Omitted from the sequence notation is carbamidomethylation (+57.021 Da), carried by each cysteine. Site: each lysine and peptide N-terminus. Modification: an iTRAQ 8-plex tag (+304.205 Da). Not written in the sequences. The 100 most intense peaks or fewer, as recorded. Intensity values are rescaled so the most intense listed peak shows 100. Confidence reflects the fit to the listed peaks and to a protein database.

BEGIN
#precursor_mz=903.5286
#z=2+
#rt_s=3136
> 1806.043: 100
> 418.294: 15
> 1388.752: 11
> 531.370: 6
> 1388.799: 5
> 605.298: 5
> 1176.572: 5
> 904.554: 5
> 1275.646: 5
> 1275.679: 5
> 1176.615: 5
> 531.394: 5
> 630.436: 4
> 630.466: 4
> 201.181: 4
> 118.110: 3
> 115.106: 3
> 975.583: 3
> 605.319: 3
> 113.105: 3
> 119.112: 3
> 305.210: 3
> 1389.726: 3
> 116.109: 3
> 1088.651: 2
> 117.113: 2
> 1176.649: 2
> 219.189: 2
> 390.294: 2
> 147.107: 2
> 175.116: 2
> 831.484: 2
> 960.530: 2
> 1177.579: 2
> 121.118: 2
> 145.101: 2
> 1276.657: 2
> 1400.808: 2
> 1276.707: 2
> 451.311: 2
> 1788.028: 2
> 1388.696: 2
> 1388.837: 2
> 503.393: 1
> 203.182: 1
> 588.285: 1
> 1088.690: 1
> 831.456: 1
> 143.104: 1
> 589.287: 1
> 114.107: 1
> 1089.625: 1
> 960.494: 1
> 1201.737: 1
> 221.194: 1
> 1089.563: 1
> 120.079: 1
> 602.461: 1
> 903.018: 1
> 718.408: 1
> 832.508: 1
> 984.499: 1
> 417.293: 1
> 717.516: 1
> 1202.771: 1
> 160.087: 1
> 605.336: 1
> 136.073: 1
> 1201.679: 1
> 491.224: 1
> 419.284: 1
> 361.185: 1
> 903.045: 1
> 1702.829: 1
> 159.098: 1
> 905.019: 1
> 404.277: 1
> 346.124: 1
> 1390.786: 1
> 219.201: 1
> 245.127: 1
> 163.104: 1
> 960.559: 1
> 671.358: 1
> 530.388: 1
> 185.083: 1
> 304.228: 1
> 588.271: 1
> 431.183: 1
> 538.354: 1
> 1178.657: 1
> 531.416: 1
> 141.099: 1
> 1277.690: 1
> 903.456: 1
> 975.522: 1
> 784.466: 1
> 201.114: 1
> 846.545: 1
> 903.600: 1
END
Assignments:
mz,ion
175.116,y1 +R
361.185,y3 +GE
605.298,y5 +PF
831.484,y7 +LL
960.530,y8 +E
1089.563,y9 +E
1176.572,y10 +S
1275.646,y11 +V
1388.752,y12 +L
418.294,b1 +L
975.583,b6
1088.651,b7 +L
1201.737,b8 +L
491.224,y4-NH3
588.285,y5-NH3
390.294,a1
503.393,a2
602.461,a3
1806.043,precursor
346.124,internal-SEE
113.105,reporter ion
114.107,reporter ion
115.106,reporter ion
116.109,reporter ion
117.113,reporter ion
118.110,reporter ion
119.112,reporter ion
121.118,reporter ion
1177.579,y10 13C
1276.657,y11 13C
Peptide candidates:
#1 LLVSEELLPFGER - near certain
Mods: only the fixed ones
Formula: C76[13C]7H136N19[15N]O24
Theoretical neutral mass: 1805.0242 Da
Error: +10.2 ppm
Bonds covered: 10 of 12
Precursor neutral mass: 1805.043 Da

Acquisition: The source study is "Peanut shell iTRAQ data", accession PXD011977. Species sampled: Arachis hypogaea. Conditions of this sample: run type: fraction series; material: shell; extract: high-pH reversed-phase peptide fraction; itraq channels: mixed treatment conditions. Peptides were produced with trypsin as the protease. The data come from TripleTOF 5600.